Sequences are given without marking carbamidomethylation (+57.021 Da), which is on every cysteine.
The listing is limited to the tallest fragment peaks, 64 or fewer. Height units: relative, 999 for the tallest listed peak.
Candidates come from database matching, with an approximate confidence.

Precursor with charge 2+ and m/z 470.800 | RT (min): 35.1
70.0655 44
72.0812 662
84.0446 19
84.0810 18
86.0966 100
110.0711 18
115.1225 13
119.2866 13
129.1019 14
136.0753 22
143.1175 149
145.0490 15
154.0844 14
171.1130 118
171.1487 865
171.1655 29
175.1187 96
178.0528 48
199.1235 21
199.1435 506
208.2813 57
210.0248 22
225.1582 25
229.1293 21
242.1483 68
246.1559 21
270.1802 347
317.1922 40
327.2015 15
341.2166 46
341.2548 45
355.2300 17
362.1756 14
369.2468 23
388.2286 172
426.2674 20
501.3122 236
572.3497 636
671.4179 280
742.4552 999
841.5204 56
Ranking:
- VVAVALAAAR - 99%
Elemental formula: C42H77N13O11
Calculated monoisotopic mass: 939.5866 Da
Explained intensity: 93%
Bond coverage: 9 of 9
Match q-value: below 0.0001
Taxon: Amycolatopsis mediterranei
Measured neutral mass: 939.585 Da
Order taken from the database: none
Fragment assignments: 72.08 is Imm-V | 86.10 is Imm-L/I | 143.12 is int VA-CO | 171.11 is int VA | 171.15 is a2 | 175.12 is y1 | 199.14 is b2 | 229.13 is y2-NH3 | 242.15 is int AVA | 246.16 is y2 | 270.18 is b3 | 317.19 is y3 | 327.20 is int ALAA | 341.22 is int VAVA | 341.25 is a4 | 355.23 is int AVAL | 369.25 is b4 | 388.23 is y4 | 501.31 is y5 | 572.35 is y6 | 671.42 is y7 | 742.46 is y8 | 841.52 is y9

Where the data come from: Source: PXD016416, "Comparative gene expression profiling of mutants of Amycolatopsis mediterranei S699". This one is from Amycolatopsis mediterranei S699. Sample conditions: material: cells. Proteolysis: trypsin. Note that the instrument was Q Exactive.